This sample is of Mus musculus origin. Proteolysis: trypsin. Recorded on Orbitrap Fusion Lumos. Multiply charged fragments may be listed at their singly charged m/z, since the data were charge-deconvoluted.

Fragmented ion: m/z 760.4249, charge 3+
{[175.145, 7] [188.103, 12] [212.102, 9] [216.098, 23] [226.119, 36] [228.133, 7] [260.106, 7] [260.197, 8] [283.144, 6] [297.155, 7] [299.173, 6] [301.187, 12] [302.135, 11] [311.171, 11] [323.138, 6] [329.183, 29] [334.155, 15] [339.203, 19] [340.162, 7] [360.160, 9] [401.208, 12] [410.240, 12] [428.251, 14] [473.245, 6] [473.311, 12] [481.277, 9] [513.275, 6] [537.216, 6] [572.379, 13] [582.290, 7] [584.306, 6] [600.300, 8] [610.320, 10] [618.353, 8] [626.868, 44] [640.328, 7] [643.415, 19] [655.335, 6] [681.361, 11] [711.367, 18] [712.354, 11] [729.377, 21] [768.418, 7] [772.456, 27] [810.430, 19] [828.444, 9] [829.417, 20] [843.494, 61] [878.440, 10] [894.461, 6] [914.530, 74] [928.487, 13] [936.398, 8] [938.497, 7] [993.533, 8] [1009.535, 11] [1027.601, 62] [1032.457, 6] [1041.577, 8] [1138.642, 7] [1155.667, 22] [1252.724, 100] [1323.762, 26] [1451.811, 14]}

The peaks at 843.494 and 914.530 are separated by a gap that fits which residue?
Peak-to-peak difference 71.036; matches alanine (A), residue mass 71.037.

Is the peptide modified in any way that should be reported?
No, none to report.

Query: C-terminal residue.
Lysine (K)

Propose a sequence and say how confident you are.
  NTLVTEAVQAPQLAAEAVNVIK - 0.99

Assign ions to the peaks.
188.103 [a2], 216.098 [b2], 226.119 [int(PQ)], 228.133 [int(VQ)], 260.197 [y2], 297.155 [int(QAP)], 299.173 [int(AVQ)], 301.187 [a3], 302.135 [int(TEA)], 311.171 [b3-18], 329.183 [b3], 339.203 [int(PQL)], 410.240 [b4-18], 428.251 [b4], 473.311 [y4], 481.277 [int(PQLAA)], 572.379 [y5], 610.320 [int(PQLAAE)], 618.353 [y12-17^2], 626.868 [y12^2], 640.328 [b6-18], 643.415 [y6], 711.367 [b7-18], 712.354 [b7-17], 729.377 [b7], 772.456 [y7], 810.430 [b8-18], 828.444 [b8], 843.494 [y8], 914.530 [y9], 938.497 [b9-18], 1009.535 [b10-18], 1138.642 [y11-17], 1155.667 [y11], 1252.724 [y12], 1323.762 [y13], 1451.811 [y14]

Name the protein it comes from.
H/ACA ribonucleoprotein complex subunit DKC1 (Dkc1, Q9ESX5), residues 425 to 446.

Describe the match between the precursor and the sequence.
Error in ppm: -0.2 (calculated m/z 760.4250).

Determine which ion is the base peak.
The identity of the m/z 1252.724 peak is y12: the last 12 residues (PQLAAEAVNVIK), charge 1+.